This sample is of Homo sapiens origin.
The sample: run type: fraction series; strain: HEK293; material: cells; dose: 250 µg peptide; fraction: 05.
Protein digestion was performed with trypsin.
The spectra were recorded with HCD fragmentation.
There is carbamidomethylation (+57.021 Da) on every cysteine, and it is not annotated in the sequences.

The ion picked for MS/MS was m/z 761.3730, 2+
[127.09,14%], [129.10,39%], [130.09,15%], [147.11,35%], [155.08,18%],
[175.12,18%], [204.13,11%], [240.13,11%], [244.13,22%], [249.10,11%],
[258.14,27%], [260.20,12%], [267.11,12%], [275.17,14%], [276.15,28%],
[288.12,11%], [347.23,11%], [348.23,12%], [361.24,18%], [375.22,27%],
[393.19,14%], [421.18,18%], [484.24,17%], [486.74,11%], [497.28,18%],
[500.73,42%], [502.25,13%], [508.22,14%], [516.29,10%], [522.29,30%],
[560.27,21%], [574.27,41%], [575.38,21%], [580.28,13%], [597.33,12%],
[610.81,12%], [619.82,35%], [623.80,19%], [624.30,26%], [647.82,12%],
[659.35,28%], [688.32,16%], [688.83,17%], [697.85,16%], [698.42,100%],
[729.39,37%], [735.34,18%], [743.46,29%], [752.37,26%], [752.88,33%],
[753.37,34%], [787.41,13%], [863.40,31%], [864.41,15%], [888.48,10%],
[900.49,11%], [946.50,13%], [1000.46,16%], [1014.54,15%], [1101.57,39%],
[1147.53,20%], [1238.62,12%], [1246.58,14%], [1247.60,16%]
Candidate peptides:
1) GPEHSNIQHFVEK | 99%
PTMs: none
Formula: C67H100N20O21
Monoisotopic mass: 1520.7372 Da
Mass error: -3.8 ppm
Cleavages seen: 11 of 12
Source protein: Protein AF-9 (MLLT3, P42568)
Order taken from the database: G1-P2
Ions assigned:
[127.09,14%] [a(2)], [129.10,39%] [y(1)-H2O], [130.09,15%] [y(1)-NH3], [147.11,35%] [y(1)], [155.08,18%] [b(2)],
[175.12,18%] [?], [204.13,11%] [?], [240.13,11%] [?], [244.13,22%] [?], [249.10,11%] [internal EH-H2O],
[258.14,27%] [y(2)-H2O], [260.20,12%] [?], [267.11,12%] [internal EH], [275.17,14%] [?], [276.15,28%] [y(2)],
[288.12,11%] [?], [347.23,11%] [?], [348.23,12%] [?], [361.24,18%] [?], [375.22,27%] [y(3)],
[393.19,14%] [a(4)], [421.18,18%] [b(4)], [484.24,17%] [?], [486.74,11%] [?], [497.28,18%] [?],
[500.73,42%] [b(9) 2+], [502.25,13%] [?], [508.22,14%] [b(5)], [516.29,10%] [?], [522.29,30%] [y(4)],
[560.27,21%] [?], [574.27,41%] [b(10) 2+], [575.38,21%] [?], [580.28,13%] [?], [597.33,12%] [?],
[610.81,12%] [y(10)-H2O 2+], [619.82,35%] [y(10) 2+], [623.80,19%] [b(11) 2+], [624.30,26%] [b(11) 2+ isotope], [647.82,12%] [?],
[659.35,28%] [y(5)], [688.32,16%] [b(12) 2+], [688.83,17%] [b(12) 2+ isotope], [697.85,16%] [?], [698.42,100%] [?],
[729.39,37%] [?], [735.34,18%] [b(7)], [743.46,29%] [?], [752.37,26%] [parent-H2O 2+], [752.88,33%] [parent-H2O 2+ isotope],
[753.37,34%] [parent-H2O 2+ 2nd isotope], [787.41,13%] [y(6)], [863.40,31%] [b(8)], [864.41,15%] [?], [888.48,10%] [?],
[900.49,11%] [y(7)], [946.50,13%] [?], [1000.46,16%] [b(9)], [1014.54,15%] [y(8)], [1101.57,39%] [y(9)],
[1147.53,20%] [b(10)], [1238.62,12%] [y(10)], [1246.58,14%] [?], [1247.60,16%] [?]